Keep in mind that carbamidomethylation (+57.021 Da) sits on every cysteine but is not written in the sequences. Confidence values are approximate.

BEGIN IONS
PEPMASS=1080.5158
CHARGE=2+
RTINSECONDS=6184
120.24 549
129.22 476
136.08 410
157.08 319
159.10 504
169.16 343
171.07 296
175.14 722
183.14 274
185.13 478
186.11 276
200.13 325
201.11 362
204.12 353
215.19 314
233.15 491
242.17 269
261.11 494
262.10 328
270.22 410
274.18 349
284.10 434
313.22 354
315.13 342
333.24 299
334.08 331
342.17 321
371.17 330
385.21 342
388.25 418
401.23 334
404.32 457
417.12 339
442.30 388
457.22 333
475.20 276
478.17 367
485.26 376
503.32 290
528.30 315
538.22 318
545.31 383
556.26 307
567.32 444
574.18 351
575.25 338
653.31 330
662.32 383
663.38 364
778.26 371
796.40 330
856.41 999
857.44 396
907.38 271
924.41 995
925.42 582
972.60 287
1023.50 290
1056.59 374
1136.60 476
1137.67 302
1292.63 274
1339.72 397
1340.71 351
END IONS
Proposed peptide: ADSGGSVFFGVIVGANDYAEGK - 0.99
Calculated monoisotopic mass: 2159.0171 Da
Share of listed intensity explained: 31%
Bonds covered: 13 of 21
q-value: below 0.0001
Protein: Extracellular solute-binding protein, family protein 5, putative (MSMEG_0643, A0QQ65)
Location: 138-159
Species: Mycolicibacterium smegmatis
Neutral mass: 2159.017 Da
Annotated peaks: y2 = 204.12; y3 = 333.24; y4 = 404.32; y5 = 567.32; y7 = 796.40; y9 = 924.41; y10 = 1023.50; y11 = 1136.60; y13 = 1292.63; b3 = 274.18; b5 = 388.25; b6 = 475.20; b7 = 574.18; b6-H2O = 457.22; b7-H2O = 556.26; a2 = 159.10; y9-NH3 or b10-H2O = 907.38; F immonium = 120.24; Y immonium = 136.08

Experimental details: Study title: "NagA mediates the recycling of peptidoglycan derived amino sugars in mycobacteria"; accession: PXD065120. The sample analysed here came from Mycolicibacterium smegmatis. Proteins were cut into peptides with trypsin. Acquisition was done on Orbitrap Fusion. Fragments were measured at unit resolution, so match them within 0.5 m/z.